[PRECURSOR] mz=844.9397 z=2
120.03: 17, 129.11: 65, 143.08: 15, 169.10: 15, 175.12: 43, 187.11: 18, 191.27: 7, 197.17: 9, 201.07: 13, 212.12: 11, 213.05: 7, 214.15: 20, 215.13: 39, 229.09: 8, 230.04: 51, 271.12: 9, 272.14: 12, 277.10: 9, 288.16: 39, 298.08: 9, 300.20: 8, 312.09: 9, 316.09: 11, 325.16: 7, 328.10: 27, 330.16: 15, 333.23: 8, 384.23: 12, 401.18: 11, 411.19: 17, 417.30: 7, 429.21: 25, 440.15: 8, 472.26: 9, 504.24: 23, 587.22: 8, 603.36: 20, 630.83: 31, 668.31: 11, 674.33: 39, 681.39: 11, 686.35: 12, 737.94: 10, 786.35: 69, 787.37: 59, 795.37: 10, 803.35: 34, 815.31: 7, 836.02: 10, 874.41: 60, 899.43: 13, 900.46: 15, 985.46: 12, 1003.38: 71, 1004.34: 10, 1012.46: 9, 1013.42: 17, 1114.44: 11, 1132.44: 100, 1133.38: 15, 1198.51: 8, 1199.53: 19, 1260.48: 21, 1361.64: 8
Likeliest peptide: VDLTKEEAEAVSEIR
Estimated confidence: very high
Modified residues: none | Theoretical neutral mass: 1687.8628 Da | Mass error: +1.2 ppm | Share of listed intensity explained: 63% | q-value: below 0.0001 | Protein: Uncharacterized protein (SPN3US_0165, G5DEQ8) | Protein positions: 232-246 | Organism: Salmonella phage | Order not shown by the fragments: none
Peak labels: y1+ = 175.12, a2+ = 187.11, b2-H2O+ = 197.17, b2+ = 215.13, y2-NH3+ = 271.12, y2+ = 288.16, a3+ = 300.20, b3+ = 328.10, a4+ = 401.18, b4-H2O+ = 411.19, y3+ = 417.30, b4+ = 429.21, y4+ = 504.24, y5+ = 603.36, y11++ = 630.83, b6-H2O+ = 668.31, y6+ = 674.33, y12++ = 681.39, b6+ = 686.35, y13++ = 737.94, y7-NH3+ or y14-H2O++ = 786.35, y14++ = 795.37, y7+ = 803.35, b7+ = 815.31, precursor-H2O++ = 836.02, y8+ = 874.41, y9-H2O+ = 985.46, y9+ = 1003.38, y9+ isotope = 1004.34, y10+ = 1132.44, y10+ isotope = 1133.38, y11+ = 1260.48, y12+ = 1361.64

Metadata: Organism: Salmonella phage SPN3US. The study asks whether mass spectrometry can characterise the proteome of the giant Salmonella phage SPN3US during liquid infection of Salmonella Typhimurium. Cultures were infected with phage or mock-infected with buffer and sampled at several time points after infection. Whole-cell proteins were separated by SDS-PAGE and each lane was cut into slices for LC-MS/MS. Conditions of this sample: material: cells; medium: M9CA medium with glucose. The digest was prepared with trypsin. Instrument for these spectra: Orbitrap Fusion Lumos. MS2 resolution: low (0.5 m/z tolerance).